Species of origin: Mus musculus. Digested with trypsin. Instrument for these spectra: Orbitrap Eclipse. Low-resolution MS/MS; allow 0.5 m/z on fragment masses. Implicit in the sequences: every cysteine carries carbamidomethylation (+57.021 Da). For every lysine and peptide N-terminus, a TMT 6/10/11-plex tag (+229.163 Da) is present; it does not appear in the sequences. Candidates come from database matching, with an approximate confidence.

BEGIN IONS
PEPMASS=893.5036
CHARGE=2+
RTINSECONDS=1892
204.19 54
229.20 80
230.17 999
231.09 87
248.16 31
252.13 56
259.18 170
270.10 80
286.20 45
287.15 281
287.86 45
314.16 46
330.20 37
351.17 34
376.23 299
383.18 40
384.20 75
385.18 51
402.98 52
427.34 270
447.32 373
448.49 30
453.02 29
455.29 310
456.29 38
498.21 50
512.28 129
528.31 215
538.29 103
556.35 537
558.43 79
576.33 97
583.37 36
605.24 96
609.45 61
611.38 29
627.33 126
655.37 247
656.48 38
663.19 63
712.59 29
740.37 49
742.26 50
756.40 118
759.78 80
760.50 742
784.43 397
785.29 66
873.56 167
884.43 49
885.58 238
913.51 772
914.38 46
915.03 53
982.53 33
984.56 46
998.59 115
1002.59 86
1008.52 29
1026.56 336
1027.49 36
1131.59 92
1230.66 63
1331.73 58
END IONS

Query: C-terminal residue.
It is lysine (K).

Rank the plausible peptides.
GPATVEELPSEAK
Confidence: very high, 99%
Not ruled out: none in contention

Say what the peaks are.
913.51 is b7, 760.50 is y5, 556.35 is b4, 784.43 is b6, 447.32 is y2, 1026.56 is b8, 455.29 is b3, 376.23 is y1, 287.15 is b1, 427.34 is a3, 655.37 is b5, 528.31 is a4, 259.18 is a1, 873.56 is y6, 627.33 is a5, 756.40 is a6, 998.59 is a8, 538.29 is b4-H2O, 576.33 is y3, 1131.59 is y8, 1002.59 is y7, 558.43 is y3-H2O, 384.20 is b2, 785.29 is b6 isotope, 1230.66 is y9, 1331.73 is y10, 914.38 is b7 isotope, 984.56 is y7-H2O, 456.29 is b3 isotope, 656.48 is b5 isotope, 1027.49 is b8 isotope, 448.49 is y2 isotope, 1008.52 is b8-H2O

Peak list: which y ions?
y1, y2, y3, y5, y6, y7, y8, y9 and y10.

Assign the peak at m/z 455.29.
Assignment for m/z 455.29: b3, i.e. the first 3 residues (GPA), charge 1+.

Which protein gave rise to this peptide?
PDZ domain-containing protein GIPC2 (Gipc2, Q9Z2H7), residues 231 to 243.

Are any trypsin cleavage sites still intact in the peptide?
It has none.